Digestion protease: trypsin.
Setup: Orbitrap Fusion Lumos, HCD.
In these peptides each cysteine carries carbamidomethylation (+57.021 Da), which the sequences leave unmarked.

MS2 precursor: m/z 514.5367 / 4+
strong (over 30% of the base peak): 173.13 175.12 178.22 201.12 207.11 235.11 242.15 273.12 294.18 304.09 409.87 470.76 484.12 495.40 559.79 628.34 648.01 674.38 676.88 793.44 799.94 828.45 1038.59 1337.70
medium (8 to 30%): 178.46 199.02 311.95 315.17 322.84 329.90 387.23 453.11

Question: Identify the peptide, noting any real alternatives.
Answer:
1) LSNAAFVDKAPPAVIEKER [firm]

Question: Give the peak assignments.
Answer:
| m/z | ion |
|---|---|
| 175.12 | y1 |
| 674.38 | y5 |
| 387.23 | y6++ |
| 1038.59 | y9 |
| 676.88 | y12++ |
| 799.94 | y14++ |
| 648.01 | y18+++ |
| 201.12 | b2 |
| 315.17 | b3 |
| 173.13 | a2 |
| 273.12 | internal SNA |

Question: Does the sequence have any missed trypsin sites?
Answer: It contains 2, located after K9 and K17.

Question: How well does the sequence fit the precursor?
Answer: Against the calculated m/z of 514.5363, the error is +0.8 ppm.